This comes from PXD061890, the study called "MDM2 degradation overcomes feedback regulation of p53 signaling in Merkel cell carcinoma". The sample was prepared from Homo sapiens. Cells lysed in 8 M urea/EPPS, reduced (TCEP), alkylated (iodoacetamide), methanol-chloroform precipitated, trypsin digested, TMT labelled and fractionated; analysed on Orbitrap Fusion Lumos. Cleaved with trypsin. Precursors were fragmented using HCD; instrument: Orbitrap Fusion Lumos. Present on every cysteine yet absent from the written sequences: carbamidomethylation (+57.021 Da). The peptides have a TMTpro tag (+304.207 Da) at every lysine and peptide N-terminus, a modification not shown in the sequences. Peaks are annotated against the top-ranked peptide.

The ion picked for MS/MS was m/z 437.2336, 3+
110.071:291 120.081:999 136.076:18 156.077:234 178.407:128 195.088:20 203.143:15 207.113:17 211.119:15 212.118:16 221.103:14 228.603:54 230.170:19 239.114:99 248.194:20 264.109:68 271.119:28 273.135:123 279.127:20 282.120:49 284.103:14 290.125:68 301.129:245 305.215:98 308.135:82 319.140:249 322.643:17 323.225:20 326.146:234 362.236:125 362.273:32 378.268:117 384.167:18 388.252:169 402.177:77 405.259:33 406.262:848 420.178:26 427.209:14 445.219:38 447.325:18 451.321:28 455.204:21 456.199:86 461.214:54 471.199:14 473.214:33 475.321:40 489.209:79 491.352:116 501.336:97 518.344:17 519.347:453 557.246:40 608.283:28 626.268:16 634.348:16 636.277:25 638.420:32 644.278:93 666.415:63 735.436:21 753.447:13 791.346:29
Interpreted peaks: 120.081 (imm. F), 406.262 (b1), 519.347 (b2), 110.071 (imm. H), 319.140 (y2), 301.129 (y2-H2O), 326.146 (int STH), 156.077 (y1), 378.268 (a1), 491.352 (a2), 239.114 (int TH), 305.215 (tag ion), 501.336 (b2-H2O), 644.278 (y5), 456.199 (y3), 308.135 (int STH-H2O), 489.209 (int STHY), 402.177 (int THY), 666.415 (b3), 228.603 (y3²⁺), 557.246 (y4), 473.214 (int FSTH), 638.420 (a3), 791.346 (y6), 735.436 (b4-H2O), 279.127 (y4²⁺), 384.167 (int THY-H2O), 136.076 (imm. Y), 322.643 (y5²⁺), 626.268 (y5-H2O), 211.119 (int TH-CO), 221.103 (int TH-H2O), 753.447 (b4)
Call: TLFSTHYH (99%)
Calculated monoisotopic mass: 1308.6787 Da | Precursor error: +0.2 ppm | Bond coverage: 7 of 7 | Measured neutral mass: 1308.679 Da